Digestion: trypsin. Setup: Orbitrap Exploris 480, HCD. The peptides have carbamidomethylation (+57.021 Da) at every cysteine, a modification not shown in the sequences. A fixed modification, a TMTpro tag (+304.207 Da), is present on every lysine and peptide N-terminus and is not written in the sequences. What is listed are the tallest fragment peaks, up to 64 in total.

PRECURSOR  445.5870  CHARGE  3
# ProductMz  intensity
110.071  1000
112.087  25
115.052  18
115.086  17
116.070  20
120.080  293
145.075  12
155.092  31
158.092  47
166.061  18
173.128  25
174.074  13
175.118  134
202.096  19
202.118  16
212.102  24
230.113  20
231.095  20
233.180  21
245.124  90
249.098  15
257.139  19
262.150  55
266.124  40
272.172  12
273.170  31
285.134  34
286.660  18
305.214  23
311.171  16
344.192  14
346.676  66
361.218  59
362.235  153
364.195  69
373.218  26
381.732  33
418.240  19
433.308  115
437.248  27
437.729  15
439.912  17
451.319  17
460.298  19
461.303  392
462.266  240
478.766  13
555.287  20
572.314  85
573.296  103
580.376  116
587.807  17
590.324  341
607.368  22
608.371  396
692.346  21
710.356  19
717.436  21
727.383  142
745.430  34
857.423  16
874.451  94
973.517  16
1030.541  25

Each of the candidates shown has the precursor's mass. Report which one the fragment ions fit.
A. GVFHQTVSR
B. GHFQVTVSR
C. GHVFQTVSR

Pick A, GVFHQTVSR. Per candidate, the matched b and y ions number 16 for A, 7 for B and 10 for C.

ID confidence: very high, 99%
Fragment annotation:
ion	m/z
immonium H	110.07
b3	608.37
b2	461.30
y5	590.32
immonium F	120.08
y4	462.27
b1	362.24
y6	727.38
y1	175.12
a3	580.38
a2	433.31
y5-NH3	573.30
y7	874.45
y2-NH3	245.12
y5-H2O	572.31
y6(2+)	364.20
y3	361.22
y2	262.15
y1-NH3	158.09
internal HQ	266.12
b4	745.43
internal FH	285.13
b5(2+)	437.25
b4(2+)	373.22
immonium R-NH3	112.09
internal QT-H2O	212.10
intact tag	305.21
a4	717.44
internal QT	230.11
internal FH-CO	257.14
y6-NH3	710.36
y5-H2O(2+)	286.66
precursor-NH3(3+)	439.91
y7-NH3	857.42
y8	973.52
internal QT-CO	202.12
y7(2+)	437.73
y3-NH3	344.19
b6-H2O(2+)	478.77